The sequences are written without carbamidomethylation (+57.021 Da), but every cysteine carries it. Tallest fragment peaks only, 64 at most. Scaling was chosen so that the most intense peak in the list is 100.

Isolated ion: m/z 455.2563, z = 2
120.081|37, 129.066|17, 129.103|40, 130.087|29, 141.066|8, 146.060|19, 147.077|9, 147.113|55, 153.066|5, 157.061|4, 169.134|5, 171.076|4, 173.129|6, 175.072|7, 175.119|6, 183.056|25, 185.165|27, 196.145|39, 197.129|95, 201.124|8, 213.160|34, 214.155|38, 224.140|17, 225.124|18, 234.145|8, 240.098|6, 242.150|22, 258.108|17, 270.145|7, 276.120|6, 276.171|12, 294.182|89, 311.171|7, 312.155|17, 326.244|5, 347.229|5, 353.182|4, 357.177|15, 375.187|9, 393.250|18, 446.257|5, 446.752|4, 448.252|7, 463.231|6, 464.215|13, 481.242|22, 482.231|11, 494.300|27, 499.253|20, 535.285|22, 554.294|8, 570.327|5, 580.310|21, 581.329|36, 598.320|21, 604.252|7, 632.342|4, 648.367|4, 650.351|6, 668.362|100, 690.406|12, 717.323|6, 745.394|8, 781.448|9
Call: QLSSTVFK (prob. 99%)
PTMs: none; Formula: C41H68N10O13; Explained intensity: 58%; Cleavages seen: 7 of 7; Protein's organism: Homo sapiens; Order not fixed by the main ion series: none
Peaks accounted for: y1 +K at 147.113, y2 +F at 294.182, y3 +V at 393.250, y4 +T at 494.300, y5 +S at 581.329, y6 +S at 668.362, y7 +L at 781.448, b2 +QL at 242.150, y1-H2O at 129.103, y1-NH3 at 130.087, y2-H2O at 276.171, y6-H2O at 650.351, b2-H2O at 224.140, b2-NH3 at 225.124, b3-H2O at 311.171, b3-NH3 at 312.155, b5-H2O at 499.253, b6-H2O at 598.320, b7-H2O at 745.394, a2 at 214.155, internal-SS-CO at 147.077, internal-SS-H2O at 157.061, internal-LS-CO at 173.129, internal-SS at 175.072, internal-LS at 201.124, internal-SST-H2O at 258.108, internal-SST at 276.120, internal-SSTV at 375.187, immonium F at 120.081

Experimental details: Species: Homo sapiens. Digestion protease: trypsin. MS2 fragmentation method: HCD.